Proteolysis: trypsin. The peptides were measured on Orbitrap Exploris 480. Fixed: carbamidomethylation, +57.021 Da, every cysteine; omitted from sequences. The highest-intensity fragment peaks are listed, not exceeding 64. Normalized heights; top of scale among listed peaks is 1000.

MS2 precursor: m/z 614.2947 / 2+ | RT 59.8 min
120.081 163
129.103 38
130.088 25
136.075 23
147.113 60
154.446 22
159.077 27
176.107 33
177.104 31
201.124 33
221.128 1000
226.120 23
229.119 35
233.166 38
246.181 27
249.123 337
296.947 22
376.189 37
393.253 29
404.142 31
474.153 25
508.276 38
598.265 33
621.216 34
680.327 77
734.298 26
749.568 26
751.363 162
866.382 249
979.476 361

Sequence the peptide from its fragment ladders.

The neutral mass of the precursor (m/z 614.2947, 2+) is 1226.575 Da.

y ladder from the C-terminus, baseline water + proton = 19.018:
y1 147.113: +128.095 = K
y2 246.181: +99.068 = V
y3 393.253: +147.072 = F
y4 508.276: +115.023 = D
y6 680.327: +172.051 = tentatively D + G, order unknown
y7 751.363: +71.036 = A
y8 866.382: +115.019 = D
y9 979.476: +113.094 = L/I
Between the last y ion and the whole peptide (MH+): 248.11 = tentatively F + T, order unknown

Result: <248.11>LDA<172.051>DFVK, incomplete where a mass is shown. Each L may be isoleucine.

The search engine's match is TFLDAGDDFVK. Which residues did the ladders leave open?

248.11 Da is TF, whose residues add up to 248.116.
172.051 Da is GD, whose residues add up to 172.048.
The peptide's calculated mass is 1226.582 Da.

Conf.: very high, 99%
Marked peaks: 120.081 [imm(F)] | 129.103 [y1-H2O] | 130.088 [y1-NH3] | 147.113 [y1] | 201.124 [internal LD-CO] | 221.128 [a2] | 229.119 [internal LD] | 246.181 [y2] | 249.123 [b2] | 376.189 [y7++] | 393.253 [y3] | 508.276 [y4] | 680.327 [y6] | 751.363 [y7] | 866.382 [y8] | 979.476 [y9]